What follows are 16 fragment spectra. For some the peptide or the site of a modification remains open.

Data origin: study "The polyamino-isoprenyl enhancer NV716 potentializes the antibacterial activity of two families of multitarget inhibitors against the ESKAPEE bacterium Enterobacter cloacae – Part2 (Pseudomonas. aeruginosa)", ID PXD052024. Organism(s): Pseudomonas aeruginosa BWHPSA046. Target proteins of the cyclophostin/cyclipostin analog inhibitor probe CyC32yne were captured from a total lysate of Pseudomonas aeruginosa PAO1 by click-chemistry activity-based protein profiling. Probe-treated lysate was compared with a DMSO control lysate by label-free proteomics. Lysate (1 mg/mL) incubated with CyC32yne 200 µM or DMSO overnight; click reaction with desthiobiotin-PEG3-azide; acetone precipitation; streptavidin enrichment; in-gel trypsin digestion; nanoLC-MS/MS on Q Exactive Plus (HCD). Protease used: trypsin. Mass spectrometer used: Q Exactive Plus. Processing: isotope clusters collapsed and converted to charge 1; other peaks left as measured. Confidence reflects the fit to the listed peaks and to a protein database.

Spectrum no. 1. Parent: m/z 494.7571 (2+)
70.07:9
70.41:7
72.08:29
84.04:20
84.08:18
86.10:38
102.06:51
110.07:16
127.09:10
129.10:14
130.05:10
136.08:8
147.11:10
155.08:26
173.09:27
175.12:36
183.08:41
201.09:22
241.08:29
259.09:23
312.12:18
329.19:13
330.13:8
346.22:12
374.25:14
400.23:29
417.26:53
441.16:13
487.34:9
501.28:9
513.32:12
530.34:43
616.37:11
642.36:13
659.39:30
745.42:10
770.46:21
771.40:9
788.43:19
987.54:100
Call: EAEELAK[+43.0058]R - probable, 90%
Modifications: carbamylation on K7
Chemical formula: C40H69N13O16
Precursor mass error: +1.1 ppm
Peak labels:
84.04,immonium E-H2O
86.10,immonium L/I
102.06,a1
173.09,a2
175.12,y1
183.08,b2-H2O
201.09,b2
241.08,EE-H2O internal
259.09,EE internal
312.12,b3-H2O
329.19,y2-NH3
330.13,b3
346.22,y2
400.23,y3-NH3
417.26,y3
441.16,b4-H2O
513.32,y4-NH3
530.34,y4
642.36,y5-NH3
659.39,y5
771.40,y6-NH3
788.43,y6

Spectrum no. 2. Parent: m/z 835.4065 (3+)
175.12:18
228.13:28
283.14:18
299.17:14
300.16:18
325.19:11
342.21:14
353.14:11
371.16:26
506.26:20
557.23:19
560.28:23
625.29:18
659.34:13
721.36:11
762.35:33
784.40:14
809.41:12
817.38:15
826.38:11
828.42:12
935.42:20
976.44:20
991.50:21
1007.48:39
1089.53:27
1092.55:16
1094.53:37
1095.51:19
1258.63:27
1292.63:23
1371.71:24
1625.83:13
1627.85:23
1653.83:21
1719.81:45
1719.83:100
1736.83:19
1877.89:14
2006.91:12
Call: GVAAAGAEGTPTE[+57.0215]FVIDVHGETYR - unlikely, 35%
Peak labels:
175.12,y1
228.13,b3
299.17,b4
625.29,y5
659.34,y11-H2O++
762.35,y6
976.44,y8
1089.53,y9
1094.53,y20-H2O++
1719.83,y14
1877.89,y16
2006.91,y17

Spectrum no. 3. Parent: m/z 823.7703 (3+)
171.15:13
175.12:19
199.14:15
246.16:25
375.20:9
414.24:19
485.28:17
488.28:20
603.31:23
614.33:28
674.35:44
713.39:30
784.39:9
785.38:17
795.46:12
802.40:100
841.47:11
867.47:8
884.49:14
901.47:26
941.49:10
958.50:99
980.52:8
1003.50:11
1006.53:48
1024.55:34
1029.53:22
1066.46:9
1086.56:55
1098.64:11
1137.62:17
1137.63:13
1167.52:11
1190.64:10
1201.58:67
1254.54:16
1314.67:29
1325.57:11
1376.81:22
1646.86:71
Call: VVINK[+43.0058]ENTTIIDGAGVQADIEAR - probable, 90%
Modifications: carbamylation on K5
Chemical formula: C104H177N31O38
Precursor mass error: +0.8 ppm
Peak labels:
171.15,a2
175.12,y1
199.14,b2
246.16,y2
375.20,y3
488.28,y4
603.31,y5
674.35,y6
784.39,y7-H2O
785.38,y7-NH3
802.40,y7
901.47,y8
958.50,y9
1024.55,b9-H2O
1029.53,y10
1086.56,y11
1137.63,b10-H2O
1201.58,y12
1314.67,y13

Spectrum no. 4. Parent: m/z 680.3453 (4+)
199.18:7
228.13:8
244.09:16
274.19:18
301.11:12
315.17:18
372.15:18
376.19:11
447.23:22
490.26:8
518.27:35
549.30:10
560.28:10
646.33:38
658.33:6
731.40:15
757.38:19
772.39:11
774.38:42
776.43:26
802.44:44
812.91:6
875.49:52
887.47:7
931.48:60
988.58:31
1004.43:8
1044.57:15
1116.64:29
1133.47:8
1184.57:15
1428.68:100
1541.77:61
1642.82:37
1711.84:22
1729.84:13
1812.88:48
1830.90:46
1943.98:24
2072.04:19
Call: EDRPTSSRPSAPFITSTLQQAASNR via the M+1 peak - probable, 90%
Modifications: none
Chemical formula: C113H185N37O41
Peak labels:
376.19,y3
447.23,y4
518.27,y5
646.33,y6
774.38,y7
812.91,b15-H2O++
887.47,y8
1184.57,b11
1428.68,b13
1541.77,b14
1642.82,b15
1711.84,b16-H2O
1729.84,b16
1812.88,b17-H2O
1830.90,b17
1943.98,b18
2072.04,b19

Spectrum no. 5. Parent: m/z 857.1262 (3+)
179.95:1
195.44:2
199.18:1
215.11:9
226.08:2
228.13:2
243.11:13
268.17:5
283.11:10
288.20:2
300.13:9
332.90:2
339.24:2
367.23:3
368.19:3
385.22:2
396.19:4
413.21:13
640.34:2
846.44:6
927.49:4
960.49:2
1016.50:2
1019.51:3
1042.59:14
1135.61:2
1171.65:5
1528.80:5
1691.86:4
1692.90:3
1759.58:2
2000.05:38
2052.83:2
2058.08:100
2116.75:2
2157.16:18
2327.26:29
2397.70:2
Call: [+57.0215]-NAGLVPAVVYGGDKEPQSVTLELR - unlikely, 30%
Peak labels:
215.11,a2
226.08,b2-NH3
243.11,b2
268.17,VPA internal
283.11,b3-NH3
288.20,y2
300.13,b3
367.23,GLVP internal
385.22,a4
396.19,b4-NH3
413.21,b4
846.44,y15++
1042.59,y9
1135.61,y21++
1528.80,y14
1691.86,y15
2058.08,y19
2157.16,y20
2327.26,y22

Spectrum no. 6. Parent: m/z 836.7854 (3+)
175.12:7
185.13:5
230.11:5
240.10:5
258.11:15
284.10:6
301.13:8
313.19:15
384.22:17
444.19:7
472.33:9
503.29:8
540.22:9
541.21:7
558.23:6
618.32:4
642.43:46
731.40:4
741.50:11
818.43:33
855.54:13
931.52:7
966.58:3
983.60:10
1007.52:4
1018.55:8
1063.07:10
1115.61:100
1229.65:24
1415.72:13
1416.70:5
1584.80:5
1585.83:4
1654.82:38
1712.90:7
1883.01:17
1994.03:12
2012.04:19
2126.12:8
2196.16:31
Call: ALQAIEGLKGD[+57.0215]NEEQNVGIALLR - unlikely, 30%; or ALQAIEGLKGDNE[+57.0215]EQNVGIALLR - unlikely, 20%; or ALQAIEGLKGDNEE[+57.0215]QNVGIALLR - unlikely, 20%
The site of the modification is ambiguous.
Peak labels for the leading candidate:
175.12,y1
185.13,b2
230.11,EQ-CO internal
240.10,EQ-H2O internal
258.11,EQ internal
313.19,b3
384.22,b4
472.33,y4
642.43,y6
741.50,y7
855.54,y8
966.58,y9-NH3
983.60,y9
1063.07,y19++
1584.80,y14
1712.90,y15
1883.01,y17
1994.03,y18-H2O
2012.04,y18
2196.16,y20

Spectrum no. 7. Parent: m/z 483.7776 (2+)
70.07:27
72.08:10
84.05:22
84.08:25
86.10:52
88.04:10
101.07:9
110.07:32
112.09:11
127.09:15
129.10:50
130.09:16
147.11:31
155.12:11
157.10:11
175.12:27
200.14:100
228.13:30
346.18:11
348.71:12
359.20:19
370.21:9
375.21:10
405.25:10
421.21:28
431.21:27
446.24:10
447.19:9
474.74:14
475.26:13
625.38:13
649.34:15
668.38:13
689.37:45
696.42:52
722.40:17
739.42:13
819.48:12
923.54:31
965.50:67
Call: NIAHNVK[+43.0058]K - probable, 85%
Modifications: carbamylation on K7
Chemical formula: C41H71N15O12
Precursor mass error: -0.0 ppm
Peak labels:
72.08,immonium V
84.08,immonium K-NH3
86.10,immonium L/I
110.07,immonium H
129.10,y1-H2O
130.09,y1-NH3
147.11,y1
200.14,a2
228.13,b2
370.21,y6++
475.26,precursor-NH3++
649.34,b6
668.38,y5
722.40,y6-NH3
739.42,y6

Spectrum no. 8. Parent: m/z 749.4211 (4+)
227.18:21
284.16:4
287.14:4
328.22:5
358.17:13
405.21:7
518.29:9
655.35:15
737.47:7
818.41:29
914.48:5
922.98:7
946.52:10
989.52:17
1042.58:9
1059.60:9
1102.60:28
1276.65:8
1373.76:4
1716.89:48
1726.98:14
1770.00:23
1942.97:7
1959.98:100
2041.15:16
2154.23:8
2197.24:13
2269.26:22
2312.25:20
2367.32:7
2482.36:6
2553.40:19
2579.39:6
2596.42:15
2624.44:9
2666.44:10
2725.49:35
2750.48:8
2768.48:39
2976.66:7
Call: ILTANAVDLGEKPSVLSAILK[+43.0058]YHLTER - probable, 90%
Modifications: carbamylation on K21
Chemical formula: C134H224N36O41
Precursor mass error: +0.1 ppm
Peak labels:
227.18,b2
287.14,y2-NH3
328.22,b3
358.17,TANA internal
405.21,y3
518.29,y4
655.35,y5
818.41,y6
989.52,y7
1042.58,y18++
1102.60,y8
1373.76,y11
1770.00,y15
2197.24,y19
2312.25,y20
2482.36,y22
2579.39,y23-NH3
2596.42,y23
2750.48,y25-H2O
2768.48,y25

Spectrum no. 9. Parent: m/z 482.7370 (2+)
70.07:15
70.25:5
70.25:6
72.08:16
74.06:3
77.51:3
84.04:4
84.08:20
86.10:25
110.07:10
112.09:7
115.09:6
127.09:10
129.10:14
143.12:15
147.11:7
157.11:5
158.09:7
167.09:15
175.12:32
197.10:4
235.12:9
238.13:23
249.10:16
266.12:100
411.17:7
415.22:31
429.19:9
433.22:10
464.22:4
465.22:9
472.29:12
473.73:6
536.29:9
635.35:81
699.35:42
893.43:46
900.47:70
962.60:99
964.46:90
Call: AH[+57.0215]YLM[+15.9949]TR - probable, 85%
Modifications: carbamidomethylation on H2 and oxidation on M5
Chemical formula: C41H65N13O12S
Precursor mass error: -0.2 ppm
Peak labels:
74.06,immonium T
86.10,immonium L/I
110.07,immonium H
112.09,immonium R-NH3
157.11,y1-H2O
158.09,y1-NH3
175.12,y1
238.13,a2
266.12,b2
411.17,b3-H2O
429.19,b3
472.29,y4-CH4SO
473.73,precursor-H2O++
536.29,y4
635.35,y5-CH4SO
699.35,y5
893.43,y6
964.46,precursor

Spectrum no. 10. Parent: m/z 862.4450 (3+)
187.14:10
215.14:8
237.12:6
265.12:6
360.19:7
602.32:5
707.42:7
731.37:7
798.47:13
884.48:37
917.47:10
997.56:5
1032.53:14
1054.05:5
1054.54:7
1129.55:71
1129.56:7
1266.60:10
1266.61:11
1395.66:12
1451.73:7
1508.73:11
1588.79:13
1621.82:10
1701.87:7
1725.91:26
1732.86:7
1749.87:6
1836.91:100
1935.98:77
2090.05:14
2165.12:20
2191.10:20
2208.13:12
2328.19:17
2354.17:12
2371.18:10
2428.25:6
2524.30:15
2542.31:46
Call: LTYTK[+43.0058]VSQLLEHPDSVEAENLR - probable, 90%
Modifications: carbamylation on K5
Chemical formula: C112H181N31O39
Precursor mass error: -0.0 ppm
Peak labels:
187.14,a2
215.14,b2
237.12,TY-CO internal
265.12,TY internal
360.19,b3-H2O
602.32,y5
731.37,y6
917.47,y8
1054.05,y18++
1129.55,y10
1266.61,y11
1395.66,y12
1508.73,y13
1621.82,y14
1732.86,y15-NH3
1749.87,y15
1836.91,y16
1935.98,y17
2090.05,y18-NH3
2191.10,y19-NH3
2208.13,y19
2354.17,y20-NH3
2371.18,y20

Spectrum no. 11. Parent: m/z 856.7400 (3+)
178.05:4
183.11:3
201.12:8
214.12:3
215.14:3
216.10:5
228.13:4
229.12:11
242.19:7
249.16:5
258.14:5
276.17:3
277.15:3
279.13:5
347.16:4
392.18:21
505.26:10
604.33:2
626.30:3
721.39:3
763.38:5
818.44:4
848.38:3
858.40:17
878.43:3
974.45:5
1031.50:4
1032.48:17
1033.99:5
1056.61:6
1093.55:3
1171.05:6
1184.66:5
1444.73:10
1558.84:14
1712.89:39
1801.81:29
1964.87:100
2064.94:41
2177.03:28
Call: DIYLVYSPERED[+57.0215]PGNPNFETR - unlikely, 15%; or DIYLVYSPE[+57.0215]REDPGNPNFETR - unlikely, 10%; or DIYLVYSPERE[+57.0215]DPGNPNFETR - unlikely, 10%
The site of the modification is ambiguous.
Peak labels for the leading candidate:
201.12,a2
229.12,b2
249.16,IY-CO internal
276.17,y2
277.15,IY internal
392.18,b3
505.26,b4
604.33,b5
763.38,y6
1031.50,y9
1032.48,y17++
1801.81,y15
1964.87,y16
2177.03,y18

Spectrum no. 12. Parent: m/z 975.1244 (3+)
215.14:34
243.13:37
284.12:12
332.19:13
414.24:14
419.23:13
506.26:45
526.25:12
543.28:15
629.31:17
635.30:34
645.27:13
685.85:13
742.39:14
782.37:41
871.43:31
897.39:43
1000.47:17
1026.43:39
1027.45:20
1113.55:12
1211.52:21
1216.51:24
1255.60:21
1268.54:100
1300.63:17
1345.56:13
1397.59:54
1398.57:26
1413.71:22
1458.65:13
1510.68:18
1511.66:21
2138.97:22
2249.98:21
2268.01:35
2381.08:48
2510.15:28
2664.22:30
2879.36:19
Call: LEK[+43.0058]EIETYHNLLEGGQEDFESSGAGK - probable, 90%
Modifications: carbamylation on K3
Chemical formula: C125H191N33O48
Precursor mass error: -0.2 ppm
Peak labels:
215.14,a2
243.13,b2
332.19,y4
414.24,b3
419.23,y5
506.26,y6
526.25,b4-NH3
543.28,b4
635.30,y7
782.37,y8
897.39,y9
1026.43,y10
1211.52,y12
1268.54,y13
1300.63,b10
1397.59,y14
1413.71,b11
1510.68,y15
2138.97,y20
2249.98,y21-H2O
2268.01,y21
2381.08,y22
2510.15,y23
2664.22,y24-NH3

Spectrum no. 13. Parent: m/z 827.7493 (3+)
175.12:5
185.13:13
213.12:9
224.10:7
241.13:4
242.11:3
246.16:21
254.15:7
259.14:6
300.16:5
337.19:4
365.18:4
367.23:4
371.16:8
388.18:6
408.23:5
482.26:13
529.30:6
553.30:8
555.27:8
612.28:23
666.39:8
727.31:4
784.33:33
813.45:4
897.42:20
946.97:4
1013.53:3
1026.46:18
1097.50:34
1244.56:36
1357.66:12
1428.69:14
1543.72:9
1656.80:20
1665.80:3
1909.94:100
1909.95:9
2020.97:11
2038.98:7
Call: ALSK[+43.0058]EPGVLDALFAELGDGHGDAR - probable, 90%
Modifications: carbamylation on K4
Chemical formula: C107H169N31O37
Precursor mass error: -1.4 ppm
Peak labels:
175.12,y1
185.13,b2
241.13,SK[+43.0058]-H2O internal
246.16,y2
254.15,b3-H2O
259.14,SK[+43.0058] internal
300.16,LDA internal
367.23,PGVL internal
388.18,SK[+43.0058]E internal
482.26,PGVLD internal
553.30,PGVLDA internal
612.28,y6
727.31,y7
784.33,y8
897.42,y9
946.97,y19-NH3++
1026.46,y10
1097.50,y11
1244.56,y12
1357.66,y13
1428.69,y14
1543.72,y15
1656.80,y16
1909.94,y19
1909.95,b19-NH3
2020.97,y20-H2O
2038.98,y20

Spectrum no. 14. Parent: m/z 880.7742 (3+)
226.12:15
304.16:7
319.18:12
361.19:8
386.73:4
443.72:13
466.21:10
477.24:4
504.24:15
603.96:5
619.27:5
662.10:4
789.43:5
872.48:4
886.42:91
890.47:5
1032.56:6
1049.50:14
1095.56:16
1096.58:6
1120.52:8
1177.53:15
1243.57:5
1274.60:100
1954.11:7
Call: FK[+43.0058]M[+15.9949]PILTFIDTPGAYPGIDAEER - possible, 50%; or [+43.0058]-FKM[+15.9949]PILTFIDTPGAYPGIDAEER - possible, 40%
The site of the modification is ambiguous.
Peak labels for the leading candidate:
226.12,PGA internal
304.16,y2
319.18,b2
443.72,y8++
466.21,b3
504.24,y4
619.27,y5
789.43,b6
872.48,b7-H2O
886.42,y8
890.47,b7
1049.50,y9
1095.56,b20-H2O++
1120.52,y10
1177.53,y11
1274.60,y12

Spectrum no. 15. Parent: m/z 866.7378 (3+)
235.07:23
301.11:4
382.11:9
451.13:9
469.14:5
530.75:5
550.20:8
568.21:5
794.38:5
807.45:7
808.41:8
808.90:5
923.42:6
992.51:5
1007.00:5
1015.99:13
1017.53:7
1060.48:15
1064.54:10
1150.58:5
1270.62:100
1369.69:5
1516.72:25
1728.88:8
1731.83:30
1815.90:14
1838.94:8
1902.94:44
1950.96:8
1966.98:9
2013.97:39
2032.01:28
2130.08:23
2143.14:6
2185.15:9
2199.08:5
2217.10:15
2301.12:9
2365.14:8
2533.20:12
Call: SMM[+31.9898]SVQSSLVM[+15.9949]VPIHEFGNEATR - possible, 55%; or SM[+31.9898]MSVQSSLVM[+15.9949]VPIHEFGNEATR - unlikely, 30%
The site of the modification is ambiguous.
Peak labels for the leading candidate:
301.11,GNE internal
382.11,b3
451.13,b4-H2O
469.14,b4
530.75,y9++
550.20,b5-H2O
568.21,b5
794.38,y7
808.41,y14++
923.42,y8
1007.00,y18-H2O++
1015.99,y18++
1060.48,y9
1270.62,y11
1369.69,y12
1516.72,y13
1728.88,y15
1815.90,y16
1838.94,y17-CH4SO
1902.94,y17
2013.97,y18-NH3
2130.08,y19
2199.08,y20-H2O
2217.10,y20

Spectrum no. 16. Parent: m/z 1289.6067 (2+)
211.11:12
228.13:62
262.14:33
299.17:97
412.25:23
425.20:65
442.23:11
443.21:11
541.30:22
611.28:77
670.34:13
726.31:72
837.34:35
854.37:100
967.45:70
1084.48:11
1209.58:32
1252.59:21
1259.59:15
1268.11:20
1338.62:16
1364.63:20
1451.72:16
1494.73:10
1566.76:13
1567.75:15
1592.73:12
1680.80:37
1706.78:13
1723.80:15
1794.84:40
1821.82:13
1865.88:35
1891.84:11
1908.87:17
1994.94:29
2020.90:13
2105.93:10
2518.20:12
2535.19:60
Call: no peptide assigned